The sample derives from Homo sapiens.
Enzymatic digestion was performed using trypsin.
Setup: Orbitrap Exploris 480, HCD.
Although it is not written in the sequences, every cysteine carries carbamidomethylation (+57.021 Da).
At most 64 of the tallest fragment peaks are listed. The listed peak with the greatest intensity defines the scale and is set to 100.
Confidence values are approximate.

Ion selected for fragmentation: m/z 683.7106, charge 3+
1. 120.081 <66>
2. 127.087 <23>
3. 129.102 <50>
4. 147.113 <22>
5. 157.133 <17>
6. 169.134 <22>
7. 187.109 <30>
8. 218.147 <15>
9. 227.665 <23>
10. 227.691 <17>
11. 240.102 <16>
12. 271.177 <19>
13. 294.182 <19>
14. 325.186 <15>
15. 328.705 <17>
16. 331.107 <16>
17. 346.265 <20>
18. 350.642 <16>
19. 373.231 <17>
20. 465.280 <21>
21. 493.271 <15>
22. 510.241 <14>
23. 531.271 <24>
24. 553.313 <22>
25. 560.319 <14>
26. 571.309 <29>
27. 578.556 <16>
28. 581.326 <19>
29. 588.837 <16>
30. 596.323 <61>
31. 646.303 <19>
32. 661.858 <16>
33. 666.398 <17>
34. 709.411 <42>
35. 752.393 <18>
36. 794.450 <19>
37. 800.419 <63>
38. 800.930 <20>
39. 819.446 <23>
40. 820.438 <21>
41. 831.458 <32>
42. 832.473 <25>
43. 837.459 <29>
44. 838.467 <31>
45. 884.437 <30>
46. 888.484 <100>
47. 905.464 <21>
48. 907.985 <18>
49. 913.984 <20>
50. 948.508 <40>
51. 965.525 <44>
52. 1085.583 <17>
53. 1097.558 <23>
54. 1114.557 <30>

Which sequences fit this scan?
IAKEEIFGPVQQIMK(carb)FK
How sure: 90%

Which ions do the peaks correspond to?
147.113 is y1+ +K, 294.182 is y2+ +F, 465.280 is y3+ +K(carb), 596.323 is y4+ +M, 709.411 is y5+ +I, 837.459 is y6+ +Q, 965.525 is y7+ +Q, 581.326 is y9++ +PV, 571.309 is b5+, 831.458 is b7+ +IF, 888.484 is b8+ +G, 493.271 is b9++ +P, 129.102 is y1-H2O+, 820.438 is y6-NH3+, 948.508 is y7-NH3+, 661.858 is b12-H2O++, 157.133 is a2+, 325.186 is int. PVQ, 120.081 is imm. F, 838.467 is y6+ 13C

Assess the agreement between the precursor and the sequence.
From the calculated m/z, 683.7116, an error of -1.4 ppm follows.

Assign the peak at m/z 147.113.
The ion at m/z 147.113 is y1+, corresponding to the last residue (K), charge 1+.

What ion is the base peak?
m/z 888.484 = b8+; the first 8 residues (IAKEEIFG), charge 1+.

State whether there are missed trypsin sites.
1 in total, after K3.